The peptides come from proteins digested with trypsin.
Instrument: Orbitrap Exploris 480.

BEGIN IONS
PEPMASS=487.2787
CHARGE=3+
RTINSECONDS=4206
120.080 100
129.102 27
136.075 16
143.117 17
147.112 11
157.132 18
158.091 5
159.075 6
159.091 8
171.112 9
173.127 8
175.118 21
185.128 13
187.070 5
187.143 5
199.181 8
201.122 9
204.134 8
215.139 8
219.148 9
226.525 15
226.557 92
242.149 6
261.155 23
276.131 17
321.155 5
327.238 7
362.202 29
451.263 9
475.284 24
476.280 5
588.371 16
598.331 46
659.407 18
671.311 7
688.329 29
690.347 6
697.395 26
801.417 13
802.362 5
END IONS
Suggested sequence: KAMLEDIAILTGGK (moderate); KAMLEDLAILTGGK (very low)
I/L variants: identical fragment masses.
Marked peaks for the leading candidate: {"129.102": "y1-18", "147.112": "y1", "204.134": "y2", "261.155": "y3", "362.202": "y4", "475.284": "y5", "588.371": "y6", "659.407": "y7", "671.311": "b6-17", "688.329": "b6", "801.417": "b7"}